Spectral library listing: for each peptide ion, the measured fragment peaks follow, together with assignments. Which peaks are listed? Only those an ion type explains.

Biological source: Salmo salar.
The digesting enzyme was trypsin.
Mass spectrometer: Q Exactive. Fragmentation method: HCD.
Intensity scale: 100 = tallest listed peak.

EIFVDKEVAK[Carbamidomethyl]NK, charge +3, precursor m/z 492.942
102.056|11 a1
120.081|100 immonium F
129.103|46 y1-18
130.087|7 y1-17
147.113|14 y1
215.139|54 a2
219.149|30 int. FV-28
244.129|13 y2-17
247.145|7 int. FV
261.157|15 y2
412.232|6 y10^3+
437.263|9 y7^2+
446.274|8 y3
494.776|17 y8^2+
517.311|19 y4
544.311|16 y9^2+
616.380|11 y5
617.847|15 y10^2+
745.419|13 y6
Chance of being right: 90%

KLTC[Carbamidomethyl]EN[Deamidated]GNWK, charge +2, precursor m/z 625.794
101.108|7 a1
129.102|100 y1-18
130.086|14 y1-17
133.043|3 immonium C(cam)
147.113|17 y1
159.092|39 immonium W
224.176|6 b2-18
225.159|6 b2-17
242.186|10 b2
262.085|7 int. TC[Carbamidomethyl]
315.181|3 y2-18
333.193|10 y2
343.234|4 b3
447.234|3 y3
504.260|16 y4
616.786|6 precursor-18^2+
619.286|9 y5
747.332|3 b6
748.321|5 y6
901.373|3 b8-17
908.351|7 y7
918.398|9 b8
1009.403|21 y8
1104.477|4 b9
1122.484|6 y9
Chance of being right: 99%

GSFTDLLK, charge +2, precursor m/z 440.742
117.066|20 a2
120.081|100 immonium F
129.102|29 y1-18
130.086|22 y1-17
145.061|18 b2
147.113|26 y1
201.123|8 int. DL-28
217.082|4 int. TD
221.129|8 int. FT-28
229.118|4 int. DL
249.122|4 int. FT
260.197|12 y2
274.118|5 b3-18
330.166|12 int. TDL
346.139|5 int. FTD-18
364.150|11 int. FTD
373.281|9 y3
488.308|12 y4
589.356|26 y5
718.413|5 y6-18
736.428|14 y6
Chance of being right: 99%

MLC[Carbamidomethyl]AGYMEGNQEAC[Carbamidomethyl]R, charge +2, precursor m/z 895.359
104.053|35 immonium M
133.043|99 immonium C(cam)
136.076|44 immonium Y
175.119|22 y1
204.080|29 int. C[Carbamidomethyl]A-28
217.137|100 a2
232.075|34 int. C[Carbamidomethyl]A
245.132|38 b2
261.091|9 int. ME
274.121|13 int. LC[Carbamidomethyl]
289.096|58 int. C[Carbamidomethyl]AG
335.150|14 y2
405.163|45 b3
406.191|29 y3
452.159|10 int. C[Carbamidomethyl]AGY
535.227|16 y4
663.288|16 y5
777.320|10 y6
834.350|61 y7
946.370|10 y8-17
963.397|54 y8
1094.436|56 y9
1257.484|19 y10
1314.515|41 y11
1385.560|25 y12
1545.573|9 y13
Chance of being right: 99%